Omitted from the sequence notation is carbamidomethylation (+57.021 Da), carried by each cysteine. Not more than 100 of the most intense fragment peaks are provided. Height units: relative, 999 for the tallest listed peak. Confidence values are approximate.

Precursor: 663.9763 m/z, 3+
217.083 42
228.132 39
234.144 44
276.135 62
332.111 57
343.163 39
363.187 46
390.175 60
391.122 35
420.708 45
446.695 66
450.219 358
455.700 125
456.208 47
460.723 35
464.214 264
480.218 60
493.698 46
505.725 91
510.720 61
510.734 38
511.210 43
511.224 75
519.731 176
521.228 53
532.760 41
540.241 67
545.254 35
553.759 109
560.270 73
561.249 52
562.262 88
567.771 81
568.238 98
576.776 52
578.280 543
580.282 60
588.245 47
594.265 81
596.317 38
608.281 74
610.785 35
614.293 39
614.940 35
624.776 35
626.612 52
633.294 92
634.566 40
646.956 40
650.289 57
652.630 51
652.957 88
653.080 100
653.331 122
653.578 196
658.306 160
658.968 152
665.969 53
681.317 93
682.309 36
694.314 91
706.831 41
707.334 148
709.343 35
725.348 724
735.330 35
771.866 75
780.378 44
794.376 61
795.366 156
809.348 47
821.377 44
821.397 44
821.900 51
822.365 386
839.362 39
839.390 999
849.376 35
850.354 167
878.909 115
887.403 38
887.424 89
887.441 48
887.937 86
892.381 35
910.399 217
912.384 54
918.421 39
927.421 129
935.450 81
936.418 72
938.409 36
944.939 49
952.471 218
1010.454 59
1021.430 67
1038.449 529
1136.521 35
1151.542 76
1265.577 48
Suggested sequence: unknown
Neutral mass: 1988.907 Da

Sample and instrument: This one is from Adineta vaga. Sample conditions: material: whole animal soluble protein extract. Proteins were proteolysed with trypsin. MS/MS acquired on timsTOF Pro.